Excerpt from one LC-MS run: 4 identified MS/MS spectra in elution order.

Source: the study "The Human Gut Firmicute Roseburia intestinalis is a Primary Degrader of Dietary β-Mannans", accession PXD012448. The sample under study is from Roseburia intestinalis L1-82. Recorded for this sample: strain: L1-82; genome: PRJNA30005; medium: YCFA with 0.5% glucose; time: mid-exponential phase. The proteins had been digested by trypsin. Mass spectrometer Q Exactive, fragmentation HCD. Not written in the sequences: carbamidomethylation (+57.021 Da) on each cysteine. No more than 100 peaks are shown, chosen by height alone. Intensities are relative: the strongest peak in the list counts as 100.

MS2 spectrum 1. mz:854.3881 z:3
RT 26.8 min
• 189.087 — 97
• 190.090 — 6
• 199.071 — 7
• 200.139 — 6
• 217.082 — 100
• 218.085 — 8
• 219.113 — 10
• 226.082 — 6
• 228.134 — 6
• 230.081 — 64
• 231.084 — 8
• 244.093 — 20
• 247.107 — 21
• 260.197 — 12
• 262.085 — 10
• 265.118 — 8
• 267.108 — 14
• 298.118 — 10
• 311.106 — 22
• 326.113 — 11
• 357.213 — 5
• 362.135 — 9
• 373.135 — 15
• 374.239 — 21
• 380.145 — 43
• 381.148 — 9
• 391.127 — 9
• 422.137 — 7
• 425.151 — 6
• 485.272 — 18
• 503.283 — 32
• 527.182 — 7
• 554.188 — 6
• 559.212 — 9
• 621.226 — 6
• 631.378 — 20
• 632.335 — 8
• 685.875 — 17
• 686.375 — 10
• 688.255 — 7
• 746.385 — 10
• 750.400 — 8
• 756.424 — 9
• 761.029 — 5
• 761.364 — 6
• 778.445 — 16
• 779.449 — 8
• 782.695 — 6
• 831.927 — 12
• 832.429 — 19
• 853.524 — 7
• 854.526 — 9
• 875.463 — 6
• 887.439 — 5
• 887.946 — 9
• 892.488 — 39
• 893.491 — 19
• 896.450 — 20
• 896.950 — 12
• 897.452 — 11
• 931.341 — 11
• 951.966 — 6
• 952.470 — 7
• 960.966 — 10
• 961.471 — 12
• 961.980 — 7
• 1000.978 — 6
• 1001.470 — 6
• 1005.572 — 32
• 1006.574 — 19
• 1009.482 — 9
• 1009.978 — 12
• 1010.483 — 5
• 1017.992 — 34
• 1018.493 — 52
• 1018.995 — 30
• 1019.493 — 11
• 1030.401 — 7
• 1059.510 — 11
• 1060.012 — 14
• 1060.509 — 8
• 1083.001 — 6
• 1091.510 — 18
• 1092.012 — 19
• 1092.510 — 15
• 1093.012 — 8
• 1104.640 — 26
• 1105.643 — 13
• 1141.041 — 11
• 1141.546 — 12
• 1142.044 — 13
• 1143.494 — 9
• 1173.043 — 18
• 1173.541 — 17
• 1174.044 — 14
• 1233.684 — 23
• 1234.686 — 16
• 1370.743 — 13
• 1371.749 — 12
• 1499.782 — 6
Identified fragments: 260.20 = y2; 374.24 = y3; 503.28 = y4; 631.38 = y5; 778.45 = y6; 892.49 = y7; 1005.57 = y8; 1104.64 = y9; 1233.68 = y10; 1370.74 = y11; 685.88 = y11 2+; 1499.78 = y12; 750.40 = y12 2+; 831.93 = y13 2+; 896.45 = y14 2+; 960.97 = y15 2+; 1017.99 = y16 2+; 1091.51 = y17 2+; 1173.04 = y18 2+; 217.08 = b2; 380.15 = b3; 527.18 = b4; 357.21 = y3-NH3; 485.27 = y4-H2O; 875.46 = y7-NH3; 887.44 = y14-H2O 2+; 951.97 = y15-H2O 2+; 1009.48 = y16-NH3 2+; 1059.51 = y17-CH4SO 2+; 1083.00 = y17-NH3 2+; 1141.04 = y18-CH4SO 2+; 199.07 = b2-H2O; 362.14 = b3-H2O; 189.09 = a2; 200.14 = int IN-CO; 226.08 = int NE-H2O; 228.13 = int IN; 244.09 = int NE; 262.09 = int M[Oxidation]N; 267.11 = int EH; 311.11 = int YM[Oxidation]; 373.14 = int NEE; 391.13 = int M[Oxidation]NE; 425.15 = int YM[Oxidation]N; 554.19 = int EYM[Oxidation]N; 559.21 = int EYEH; 190.09 = a2 isotope; 218.09 = b2 isotope; 381.15 = b3 isotope; 686.38 = y11 2+ isotope; 779.45 = y6 isotope; 832.43 = y13 2+ isotope; 887.95 = y14-H2O 2+ isotope; 893.49 = y7 isotope; 896.95 = y14 2+ isotope; 897.45 = y14 2+ 2nd isotope; 952.47 = y15-H2O 2+ isotope; 961.47 = y15 2+ isotope; 961.98 = y15 2+ 2nd isotope; 1006.57 = y8 isotope; 1009.98 = y16-NH3 2+ isotope; 1010.48 = y16-NH3 2+ 2nd isotope; 1018.49 = y16 2+ isotope; 1019.00 = y16 2+ 2nd isotope; 1019.49 = y16 2+ 3rd isotope; 1060.01 = y17-CH4SO 2+ isotope; 1060.51 = y17-CH4SO 2+ 2nd isotope; 1092.01 = y17 2+ isotope; 1092.51 = y17 2+ 2nd isotope; 1093.01 = y17 2+ 3rd isotope; 1105.64 = y9 isotope; 1141.55 = y18-CH4SO 2+ isotope; 1142.04 = y18-CH4SO 2+ 2nd isotope; 1173.54 = y18 2+ isotope; 1174.04 = y18 2+ 2nd isotope; 1234.69 = y10 isotope; 1371.75 = y11 isotope
Rank 1: SEYM[Oxidation]NEEYEHEVINFKENIK, almost certain
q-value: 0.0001

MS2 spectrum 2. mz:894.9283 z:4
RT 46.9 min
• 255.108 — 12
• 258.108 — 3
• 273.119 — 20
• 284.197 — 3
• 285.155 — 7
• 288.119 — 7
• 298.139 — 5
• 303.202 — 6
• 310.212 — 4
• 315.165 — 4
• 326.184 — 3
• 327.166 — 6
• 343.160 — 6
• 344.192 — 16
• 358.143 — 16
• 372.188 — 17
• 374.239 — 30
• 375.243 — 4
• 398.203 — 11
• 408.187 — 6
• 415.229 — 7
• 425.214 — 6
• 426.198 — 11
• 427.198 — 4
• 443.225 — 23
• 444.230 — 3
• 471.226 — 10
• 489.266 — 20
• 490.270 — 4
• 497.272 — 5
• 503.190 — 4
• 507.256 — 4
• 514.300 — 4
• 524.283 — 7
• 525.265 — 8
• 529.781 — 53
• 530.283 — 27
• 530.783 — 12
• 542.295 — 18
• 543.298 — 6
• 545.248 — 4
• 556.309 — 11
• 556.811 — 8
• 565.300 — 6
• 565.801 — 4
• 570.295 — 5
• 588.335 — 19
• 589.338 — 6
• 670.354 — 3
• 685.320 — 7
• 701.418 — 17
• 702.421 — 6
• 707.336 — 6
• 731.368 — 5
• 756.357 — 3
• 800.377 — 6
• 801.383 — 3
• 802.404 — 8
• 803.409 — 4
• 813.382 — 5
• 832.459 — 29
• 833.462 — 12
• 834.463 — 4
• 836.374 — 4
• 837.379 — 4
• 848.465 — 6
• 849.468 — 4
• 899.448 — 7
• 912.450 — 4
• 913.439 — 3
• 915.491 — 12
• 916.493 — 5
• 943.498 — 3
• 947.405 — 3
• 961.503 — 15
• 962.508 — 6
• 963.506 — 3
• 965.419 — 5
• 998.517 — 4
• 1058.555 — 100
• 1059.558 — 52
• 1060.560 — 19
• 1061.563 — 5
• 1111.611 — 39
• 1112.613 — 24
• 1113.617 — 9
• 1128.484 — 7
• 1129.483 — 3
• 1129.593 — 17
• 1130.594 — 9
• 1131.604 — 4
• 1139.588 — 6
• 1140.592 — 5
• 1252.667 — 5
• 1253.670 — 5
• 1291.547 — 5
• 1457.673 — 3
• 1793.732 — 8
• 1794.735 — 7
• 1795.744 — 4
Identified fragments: 303.20 = y3; 374.24 = y4; 489.27 = y5; 588.34 = y6; 701.42 = y7; 832.46 = y8; 961.50 = y9; 1058.56 = y10; 529.78 = y10 2+; 1129.59 = y11; 565.30 = y11 2+; 273.12 = b3; 372.19 = b4; 443.23 = b5; 542.30 = b6; 670.35 = b8; 913.44 = b10; 943.50 = y9-H2O; 255.11 = b3-H2O; 425.21 = b5-H2O; 426.20 = b5-NH3; 524.28 = b6-H2O; 525.27 = b6-NH3; 344.19 = a4; 415.23 = a5; 514.30 = a6; 258.11 = int GAE; 285.16 = int NVA; 288.12 = int TGE; 298.14 = int APE; 315.17 = int TNV; 343.16 = int VDAG; 358.14 = int PEM; 471.23 = int PEML; 570.30 = int PEMLV; 685.32 = int PEMLVD; 375.24 = y4 isotope; 427.20 = b5-NH3 isotope; 444.23 = b5 isotope; 490.27 = y5 isotope; 530.28 = y10 2+ isotope; 530.78 = y10 2+ 2nd isotope; 543.30 = b6 isotope; 565.80 = y11 2+ isotope; 589.34 = y6 isotope; 702.42 = y7 isotope; 833.46 = y8 isotope; 834.46 = y8 2nd isotope; 962.51 = y9 isotope; 963.51 = y9 2nd isotope; 1059.56 = y10 isotope; 1060.56 = y10 2nd isotope; 1061.56 = y10 3rd isotope; 1130.59 = y11 isotope; 1131.60 = y11 2nd isotope
Rank 1: GTNVAVGAENMYYEEKGAYTGEIAPEMLVDAGVK, almost certain
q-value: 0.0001
Taxon: Roseburia intestinalis

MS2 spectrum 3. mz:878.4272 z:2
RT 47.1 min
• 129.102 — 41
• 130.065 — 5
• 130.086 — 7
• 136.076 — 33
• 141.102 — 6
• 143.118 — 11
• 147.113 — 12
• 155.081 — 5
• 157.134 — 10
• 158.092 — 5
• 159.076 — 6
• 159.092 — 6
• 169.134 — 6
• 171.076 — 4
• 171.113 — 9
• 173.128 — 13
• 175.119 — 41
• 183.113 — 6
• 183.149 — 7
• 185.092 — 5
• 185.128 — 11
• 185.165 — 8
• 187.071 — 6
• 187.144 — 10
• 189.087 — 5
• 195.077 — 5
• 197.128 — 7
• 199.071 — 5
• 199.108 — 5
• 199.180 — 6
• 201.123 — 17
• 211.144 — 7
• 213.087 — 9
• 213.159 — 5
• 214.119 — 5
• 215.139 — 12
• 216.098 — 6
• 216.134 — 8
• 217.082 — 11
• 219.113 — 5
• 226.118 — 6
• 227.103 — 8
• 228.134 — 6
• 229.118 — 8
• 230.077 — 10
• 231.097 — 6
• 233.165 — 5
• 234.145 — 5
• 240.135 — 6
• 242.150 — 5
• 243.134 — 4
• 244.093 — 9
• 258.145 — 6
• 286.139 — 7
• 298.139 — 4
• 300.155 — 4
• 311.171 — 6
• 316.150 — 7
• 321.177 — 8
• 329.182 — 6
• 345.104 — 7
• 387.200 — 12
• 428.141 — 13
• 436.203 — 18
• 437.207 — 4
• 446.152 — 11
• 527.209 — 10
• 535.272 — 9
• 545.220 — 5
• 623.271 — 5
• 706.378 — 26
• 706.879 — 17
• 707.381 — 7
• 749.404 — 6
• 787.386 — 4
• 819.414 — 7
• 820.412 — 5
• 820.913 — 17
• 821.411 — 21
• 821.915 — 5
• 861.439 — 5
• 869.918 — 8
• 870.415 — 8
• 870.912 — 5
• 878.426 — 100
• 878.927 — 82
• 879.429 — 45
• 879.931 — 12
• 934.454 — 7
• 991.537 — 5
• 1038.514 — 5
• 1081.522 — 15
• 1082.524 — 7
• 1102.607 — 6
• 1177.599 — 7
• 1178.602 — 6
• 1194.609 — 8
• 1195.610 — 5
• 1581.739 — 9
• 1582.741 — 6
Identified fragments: 175.12 = y1; 387.20 = y3; 706.38 = y11 2+; 820.91 = y13 2+; 230.08 = b2; 345.10 = b3; 446.15 = b4; 545.22 = b5; 1581.74 = b13; 158.09 = y1-NH3; 787.39 = y6-NH3; 934.45 = y7-NH3; 1081.52 = y8-NH3; 1194.61 = y9-NH3; 428.14 = b4-H2O; 527.21 = b5-H2O; 869.92 = p-NH3 2+; 878.43 = p 2+; 298.14 = int DTV-H2O; 316.15 = int DTV; 706.88 = y11 2+ isotope; 707.38 = y11 2+ 2nd isotope; 821.41 = y13 2+ isotope; 821.92 = y13 2+ 2nd isotope; 870.42 = p-NH3 2+ isotope; 870.91 = p-NH3 2+ 2nd isotope; 878.93 = p 2+ isotope; 879.43 = p 2+ 2nd isotope; 879.93 = p 2+ 3rd isotope; 1082.52 = y8-NH3 isotope; 1195.61 = y9-NH3 isotope; 1582.74 = b13 isotope
Rank 1: DNDTVIFFNFRPDR, almost certain
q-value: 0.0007
Taxon: Roseburia intestinalis

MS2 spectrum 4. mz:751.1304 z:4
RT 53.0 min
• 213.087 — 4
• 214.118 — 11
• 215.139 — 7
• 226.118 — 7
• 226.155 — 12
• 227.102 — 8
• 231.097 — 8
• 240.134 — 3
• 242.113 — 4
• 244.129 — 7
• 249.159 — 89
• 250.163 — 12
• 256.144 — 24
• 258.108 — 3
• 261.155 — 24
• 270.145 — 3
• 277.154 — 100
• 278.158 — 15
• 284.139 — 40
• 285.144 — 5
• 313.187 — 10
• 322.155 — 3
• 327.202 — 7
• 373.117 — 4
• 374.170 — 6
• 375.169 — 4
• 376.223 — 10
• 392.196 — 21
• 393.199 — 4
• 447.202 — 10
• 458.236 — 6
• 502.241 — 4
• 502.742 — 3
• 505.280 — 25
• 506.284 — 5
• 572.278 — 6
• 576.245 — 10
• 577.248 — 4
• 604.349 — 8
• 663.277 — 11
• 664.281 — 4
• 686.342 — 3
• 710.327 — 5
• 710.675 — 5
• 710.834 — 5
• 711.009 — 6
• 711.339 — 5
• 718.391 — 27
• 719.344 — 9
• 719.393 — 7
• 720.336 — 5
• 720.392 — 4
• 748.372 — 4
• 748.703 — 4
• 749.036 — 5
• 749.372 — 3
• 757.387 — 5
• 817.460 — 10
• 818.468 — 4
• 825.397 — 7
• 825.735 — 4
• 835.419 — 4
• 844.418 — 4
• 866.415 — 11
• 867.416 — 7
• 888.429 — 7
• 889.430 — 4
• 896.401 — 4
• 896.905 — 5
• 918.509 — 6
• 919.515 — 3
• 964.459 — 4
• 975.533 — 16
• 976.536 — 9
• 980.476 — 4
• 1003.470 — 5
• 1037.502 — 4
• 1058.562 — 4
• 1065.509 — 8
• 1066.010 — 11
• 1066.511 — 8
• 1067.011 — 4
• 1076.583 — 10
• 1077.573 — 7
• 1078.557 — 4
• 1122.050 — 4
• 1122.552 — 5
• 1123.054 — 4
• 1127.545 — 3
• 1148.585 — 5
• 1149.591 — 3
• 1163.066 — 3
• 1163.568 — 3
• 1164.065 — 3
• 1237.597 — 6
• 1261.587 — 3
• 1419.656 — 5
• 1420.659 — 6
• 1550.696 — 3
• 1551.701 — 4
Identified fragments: 261.16 = y2; 392.20 = y3; 505.28 = y4; 604.35 = y5; 718.39 = y6; 817.46 = y7; 918.51 = y8; 975.53 = y9; 1076.58 = y10; 277.15 = b2; 376.22 = b3; 244.13 = y2-NH3; 1058.56 = y10-H2O; 748.37 = y14-NH3 2+; 1163.07 = y21-H2O 2+; 249.16 = a2; 214.12 = int VN; 226.16 = int PK; 227.10 = int PE; 256.14 = int PW-CO; 284.14 = int PW; 313.19 = int SPK; 327.20 = int NVL; 374.17 = int PEF; 447.20 = int PWY; 576.25 = int PWYE; 663.28 = int PWYES; 250.16 = a2 isotope; 278.16 = b2 isotope; 285.14 = int PW isotope; 393.20 = y3 isotope; 506.28 = y4 isotope; 577.25 = int PWYE isotope; 664.28 = int PWYES isotope; 719.39 = y6 isotope; 720.39 = y6 2nd isotope; 818.47 = y7 isotope; 919.52 = y8 isotope; 976.54 = y9 isotope; 1163.57 = y21-H2O 2+ isotope; 1164.07 = y21-H2O 2+ 2nd isotope
Rank 1: LYVPWYESPKPEFTGMTGTVNVLMNK, highly likely
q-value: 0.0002
Taxon: Roseburia intestinalis